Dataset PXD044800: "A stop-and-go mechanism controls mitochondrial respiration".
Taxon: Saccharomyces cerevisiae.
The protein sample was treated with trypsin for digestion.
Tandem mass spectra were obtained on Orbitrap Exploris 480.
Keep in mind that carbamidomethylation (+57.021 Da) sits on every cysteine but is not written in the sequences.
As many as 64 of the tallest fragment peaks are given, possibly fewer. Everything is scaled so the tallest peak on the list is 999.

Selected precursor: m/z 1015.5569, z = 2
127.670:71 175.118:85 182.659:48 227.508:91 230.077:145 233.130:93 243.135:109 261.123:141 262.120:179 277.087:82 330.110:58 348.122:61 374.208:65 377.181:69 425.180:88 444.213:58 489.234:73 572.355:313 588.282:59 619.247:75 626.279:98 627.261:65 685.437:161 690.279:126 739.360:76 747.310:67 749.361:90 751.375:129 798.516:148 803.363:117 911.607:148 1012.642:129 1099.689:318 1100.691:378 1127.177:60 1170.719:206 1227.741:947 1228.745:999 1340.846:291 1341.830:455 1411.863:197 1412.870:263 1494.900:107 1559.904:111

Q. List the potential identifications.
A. DGGLEM(+15.99)ALGASTLLLGAGVIR
Confidence in the match: probable

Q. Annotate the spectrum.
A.
m/z 1228.75: y13 isotope
m/z 1227.74: y13
m/z 1100.69: y11 isotope
m/z 1099.69: y11
m/z 572.36: y6
m/z 1340.85: y14
m/z 1412.87: y15 isotope
m/z 1170.72: y12
m/z 1411.86: y15
m/z 685.44: y7
m/z 911.61: y9
m/z 798.52: y8
m/z 230.08: b3
m/z 1012.64: y10
m/z 690.28: b7
m/z 803.36: b8
m/z 243.14: int LE
m/z 1494.90: y16-CH4SO
m/z 626.28: b7-CH4SO
m/z 175.12: y1
m/z 277.09: int EM(+15.99)
m/z 739.36: b8-CH4SO
m/z 619.25: b6
m/z 348.12: int EM(+15.99)A
m/z 330.11: int EM(+15.99)A-H2O

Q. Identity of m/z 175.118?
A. m/z 175.118 is y1: the last residue (R), charge 1+.

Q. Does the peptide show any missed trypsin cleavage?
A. The peptide contains none.

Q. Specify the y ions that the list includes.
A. y1, y6, y7, y8, y9, y10, y11, y12, y13, y14 and y15.